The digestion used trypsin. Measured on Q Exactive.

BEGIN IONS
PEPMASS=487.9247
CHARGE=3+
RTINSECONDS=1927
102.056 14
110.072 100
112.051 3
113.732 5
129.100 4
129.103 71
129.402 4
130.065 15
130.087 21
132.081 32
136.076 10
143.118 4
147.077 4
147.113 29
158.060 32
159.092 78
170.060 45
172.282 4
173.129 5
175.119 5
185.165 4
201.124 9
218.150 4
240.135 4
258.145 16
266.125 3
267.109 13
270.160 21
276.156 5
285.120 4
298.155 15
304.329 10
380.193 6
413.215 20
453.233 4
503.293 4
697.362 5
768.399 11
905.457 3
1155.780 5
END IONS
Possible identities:
* WKLEHANAVHEK [very strong]
Elemental formula: C66H100N20O18; Theoretical neutral mass: 1460.7524 Da; Share of listed intensity explained: 63%; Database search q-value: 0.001; Neutral mass: 1460.752 Da; Order not fixed by the main ion series: W1-E4, N7-V9
Assigned peaks:
imm H	110.072
imm W	159.092
y1-H2O	129.103
y1	147.113
y1-NH3	130.087
y3	413.215
y2-H2O	258.145
b2-NH3	298.155
imm E	102.056
internal-EH	267.109
y7	768.399
internal-LEH	380.193
y6	697.362
y2	276.156
y8^2	453.233
y8	905.457